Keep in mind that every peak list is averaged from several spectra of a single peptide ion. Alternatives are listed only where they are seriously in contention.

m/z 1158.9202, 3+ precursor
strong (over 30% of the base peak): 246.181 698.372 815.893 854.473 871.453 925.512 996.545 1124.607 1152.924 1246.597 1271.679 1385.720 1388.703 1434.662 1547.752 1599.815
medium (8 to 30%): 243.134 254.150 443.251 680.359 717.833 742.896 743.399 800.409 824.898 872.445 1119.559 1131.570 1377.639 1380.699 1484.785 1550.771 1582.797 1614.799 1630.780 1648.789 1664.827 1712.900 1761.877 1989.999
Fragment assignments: 246.181 (y2 +VK) | 698.372 (y6) | 854.473 (y7 +R) | 925.512 (y8 +A) | 996.545 (y9 +A) | 1124.607 (y10 +Q) | 1271.679 (y11 +F) | 1380.699 (y24^2) | 243.134 (b2 +EL) | 871.453 (b7) | 1131.570 (b9 +PY) | 1246.597 (b10 +D) | 1377.639 (b11 +M) | 1434.662 (b12 +G) | 717.833 (b12^2) | 1547.752 (b13 +I) | 1648.789 (b14 +T) | 824.898 (b14^2) | 1761.877 (b15 +L) | 1989.999 (b17 +LD) | 1550.771 (b27^2) | 1664.827 (b29^2 +EV) | 680.359 (y6-H2O) | 1582.797 (y14-H2O) | 1630.780 (b14-H2O) | 815.893 (b14-H2O^2) | 1152.924 (precursor-H2O^3) | 443.251 (internal-TLLD) | 872.445 (b7 isotope)
Best match: ELEETIRPYDMGITLLDVN(+0.98)FQAARPPEEVK 98%
Modified residues: deamidation on N19
Intensity explained: 71%
Bonds covered: 20 of 29
Protein match: Modulator of FtsH protease HflK (hflK, P0ABC7)
Species: Escherichia coli
Order taken from the database: E1-L2, E3-I6, P8-Y9, L16-D17, V18-N19, P25-E27

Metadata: The sample originates from Escherichia coli. The spectra were recorded with HCD fragmentation.